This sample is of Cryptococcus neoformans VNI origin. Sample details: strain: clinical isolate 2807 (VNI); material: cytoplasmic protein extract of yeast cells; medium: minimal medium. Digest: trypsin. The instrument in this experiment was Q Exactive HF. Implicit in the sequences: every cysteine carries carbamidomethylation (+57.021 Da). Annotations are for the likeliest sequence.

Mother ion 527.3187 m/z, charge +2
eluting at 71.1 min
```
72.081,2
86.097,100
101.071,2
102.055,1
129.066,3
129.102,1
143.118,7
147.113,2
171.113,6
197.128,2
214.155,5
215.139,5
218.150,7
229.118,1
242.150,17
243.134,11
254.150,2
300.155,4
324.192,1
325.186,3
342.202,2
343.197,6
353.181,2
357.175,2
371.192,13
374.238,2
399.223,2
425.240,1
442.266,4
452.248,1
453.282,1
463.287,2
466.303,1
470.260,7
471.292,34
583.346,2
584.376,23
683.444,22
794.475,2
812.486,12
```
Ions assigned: 147.113 y1, 218.150 y2, 374.238 y4, 471.292 y5, 584.376 y6, 683.444 y7, 812.486 y8, 463.287 y9++, 129.066 b2, 242.150 b3, 371.192 b4, 470.260 b5, 583.346 b6, 129.102 y1-H2O, 794.475 y8-H2O, 353.181 b4-H2O, 452.248 b5-H2O, 101.071 a2, 214.155 a3, 343.197 a4, 442.266 a5, 143.118 internal-GI-CO, 171.113 internal-GI, 215.139 internal-IE-CO, 229.118 internal-EV, 243.134 internal-IE, 254.150 internal-PGV, 300.155 internal-GIE, 324.192 internal-IEV-H2O, 325.186 internal-PGVA, 342.202 internal-IEV, 399.223 internal-GIEV, 72.081 imm V, 86.097 imm L/I, 102.055 imm E
Peptide: AGIEVLPGVAK - 99%
Chemical formula: C48H84N12O14 | Monoisotopic mass: 1052.6230 Da | Mass error: -0.1 ppm | Cleavages seen: 8 of 10 | From protein: Probable phosphatase HAD1 (HAD1, J9VX38) | Location: 141-151 | Species: Cryptococcus neoformans | Residues the ladder does not order: A1-G2, G8-V9